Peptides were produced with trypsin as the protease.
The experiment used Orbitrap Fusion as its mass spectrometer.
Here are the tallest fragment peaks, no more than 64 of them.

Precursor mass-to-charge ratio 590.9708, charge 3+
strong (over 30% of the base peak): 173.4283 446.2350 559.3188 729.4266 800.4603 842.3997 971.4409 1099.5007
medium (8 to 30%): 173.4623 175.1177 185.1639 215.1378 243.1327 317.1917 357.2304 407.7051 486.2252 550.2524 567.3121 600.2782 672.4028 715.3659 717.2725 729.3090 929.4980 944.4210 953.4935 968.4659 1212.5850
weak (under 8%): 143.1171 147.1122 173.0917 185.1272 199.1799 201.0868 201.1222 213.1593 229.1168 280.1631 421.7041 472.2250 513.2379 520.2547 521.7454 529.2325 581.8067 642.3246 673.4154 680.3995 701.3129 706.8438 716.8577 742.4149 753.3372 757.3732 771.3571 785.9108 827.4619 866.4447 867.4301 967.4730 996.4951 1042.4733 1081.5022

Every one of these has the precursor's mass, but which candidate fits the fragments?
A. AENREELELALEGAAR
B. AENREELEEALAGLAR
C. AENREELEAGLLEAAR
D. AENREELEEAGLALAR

Selected: C, AENREELEAGLLEAAR. b and y ions with a match: 12 for A, 12 for B, 22 for C and 12 for D.

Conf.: near certain
Peak assignments:
* 175.1177 = y1
* 317.1917 = y3
* 446.2350 = y4
* 559.3188 = y5
* 280.1631 = y5^2
* 672.4028 = y6
* 729.4266 = y7
* 800.4603 = y8
* 929.4980 = y9
* 785.9108 = y14^2
* 201.0868 = b2
* 600.2782 = b5
* 729.3090 = b6
* 842.3997 = b7
* 421.7041 = b7^2
* 971.4409 = b8
* 486.2252 = b8^2
* 1042.4733 = b9
* 521.7454 = b9^2
* 1099.5007 = b10
* 550.2524 = b10^2
* 1212.5850 = b11
* 642.3246 = y12-17^2
* 173.0917 = a2
* 215.1378 = int(EL-28)
* 243.1327 = int(EL)
* 529.2325 = int(ENRE)